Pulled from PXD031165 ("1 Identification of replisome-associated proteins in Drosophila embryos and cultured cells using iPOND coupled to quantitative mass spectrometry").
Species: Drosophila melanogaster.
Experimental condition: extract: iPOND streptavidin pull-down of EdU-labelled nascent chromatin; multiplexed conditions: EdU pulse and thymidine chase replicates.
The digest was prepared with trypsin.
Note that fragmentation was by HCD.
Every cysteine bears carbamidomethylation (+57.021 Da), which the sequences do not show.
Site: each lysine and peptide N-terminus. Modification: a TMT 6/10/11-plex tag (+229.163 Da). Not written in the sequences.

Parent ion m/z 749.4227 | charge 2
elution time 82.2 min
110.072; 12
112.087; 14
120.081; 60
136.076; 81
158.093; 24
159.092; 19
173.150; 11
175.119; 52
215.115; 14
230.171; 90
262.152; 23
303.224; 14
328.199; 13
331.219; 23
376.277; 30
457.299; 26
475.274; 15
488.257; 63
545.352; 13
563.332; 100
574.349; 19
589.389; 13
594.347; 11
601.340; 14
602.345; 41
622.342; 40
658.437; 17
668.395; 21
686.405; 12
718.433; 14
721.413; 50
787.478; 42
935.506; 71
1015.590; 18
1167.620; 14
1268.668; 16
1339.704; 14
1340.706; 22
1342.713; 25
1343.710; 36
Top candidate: TGSFVVDFALGR (confidence 90%)
PTMs: only the fixed ones
Precursor error: +7.9 ppm
Explained intensity: 50%
Backbone bonds with an ion: 6 of 11
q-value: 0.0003
Protein's organism: Drosophila melanogaster
Annotated peaks:
175.119,y1
563.332,y5
1167.620,y11
331.219,b1
475.274,b3
622.342,b4
721.413,b5
935.506,b7
158.093,y1-NH3
215.115,y2-NH3
328.199,y3-NH3
303.224,a1
594.347,a4
112.087,Imm-R-NH3
120.081,Imm-F
230.171,cleaved tag